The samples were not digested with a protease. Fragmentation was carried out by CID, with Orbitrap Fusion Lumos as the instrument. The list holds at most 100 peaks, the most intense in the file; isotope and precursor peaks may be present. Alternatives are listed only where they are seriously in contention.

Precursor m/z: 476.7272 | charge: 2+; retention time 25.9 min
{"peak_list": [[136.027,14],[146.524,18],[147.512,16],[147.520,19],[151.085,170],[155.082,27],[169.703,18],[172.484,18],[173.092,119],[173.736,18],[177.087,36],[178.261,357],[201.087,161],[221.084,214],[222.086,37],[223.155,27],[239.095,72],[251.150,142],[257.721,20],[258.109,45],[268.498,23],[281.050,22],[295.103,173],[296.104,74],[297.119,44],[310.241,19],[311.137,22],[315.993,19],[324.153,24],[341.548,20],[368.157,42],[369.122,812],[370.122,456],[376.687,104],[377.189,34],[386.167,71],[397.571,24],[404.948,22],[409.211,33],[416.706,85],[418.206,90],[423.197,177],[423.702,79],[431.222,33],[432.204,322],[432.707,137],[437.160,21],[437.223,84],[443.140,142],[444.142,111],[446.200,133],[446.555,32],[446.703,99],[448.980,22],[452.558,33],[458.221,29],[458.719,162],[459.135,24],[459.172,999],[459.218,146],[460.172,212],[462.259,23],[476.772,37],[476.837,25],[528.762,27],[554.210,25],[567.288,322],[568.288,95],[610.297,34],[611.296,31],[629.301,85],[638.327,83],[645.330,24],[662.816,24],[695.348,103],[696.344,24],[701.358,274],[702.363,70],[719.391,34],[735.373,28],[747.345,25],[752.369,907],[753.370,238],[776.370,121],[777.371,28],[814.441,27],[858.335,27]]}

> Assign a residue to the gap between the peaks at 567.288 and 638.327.
Between the peaks lies a gap of 71.039, matching alanine (A), for which the residue mass is 71.037.

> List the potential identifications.
* AEGGASRFSA, probability 99%

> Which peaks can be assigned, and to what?
177.087 [y(2)], 324.153 [y(3)], 567.288 [y(5)], 638.327 [y(6)], 695.348 [y(7)], 752.369 [y(8)], 376.687 [y(8)^2+], 201.087 [b(2)], 258.109 [b(3)], 386.167 [b(5)], 629.301 [b(7)], 776.370 [b(8)], 432.204 [b(9)^2+], 297.119 [b(4)-H2O], 368.157 [b(5)-H2O], 423.197 [b(9)-H2O^2+], 173.092 [a(2)], 377.189 [y(8)^2+ iso1], 423.702 [b(9)-H2O^2+ iso1], 432.707 [b(9)^2+ iso1], 568.288 [y(5) iso1], 753.370 [y(8) iso1], 777.371 [b(8) iso1]